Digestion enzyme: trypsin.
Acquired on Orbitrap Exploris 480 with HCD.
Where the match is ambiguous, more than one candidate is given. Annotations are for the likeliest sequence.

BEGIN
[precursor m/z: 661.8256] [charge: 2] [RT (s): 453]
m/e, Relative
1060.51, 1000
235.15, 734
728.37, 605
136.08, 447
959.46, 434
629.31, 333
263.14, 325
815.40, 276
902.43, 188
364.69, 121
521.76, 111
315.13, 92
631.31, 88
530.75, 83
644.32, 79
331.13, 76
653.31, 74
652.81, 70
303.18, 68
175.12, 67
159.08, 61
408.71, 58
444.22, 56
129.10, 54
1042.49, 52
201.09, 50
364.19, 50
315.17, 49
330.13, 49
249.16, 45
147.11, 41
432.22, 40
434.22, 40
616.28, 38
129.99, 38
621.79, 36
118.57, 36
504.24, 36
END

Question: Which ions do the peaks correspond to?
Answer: 136.08: imm(Y), 159.08: int TG, 175.12: y1, 235.15: a2, 263.14: b2, 303.18: y3, 315.13: int QEG, 364.19: b3, 364.69: y7++, 432.22: y4, 521.76: y11-H2O++, 530.75: y11++, 631.31: y6, 652.81: precursor-H2O++, 653.31: precursor-NH3++, 728.37: y7, 815.40: y8, 902.43: y9, 959.46: y10, 1042.49: y11-H2O, 1060.51: y11

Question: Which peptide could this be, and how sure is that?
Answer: YVTGSSPAQEGAR (99%)

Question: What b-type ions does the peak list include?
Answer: b2 and b3.

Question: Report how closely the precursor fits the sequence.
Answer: Expected m/z 661.8204; deviation +7.9 ppm.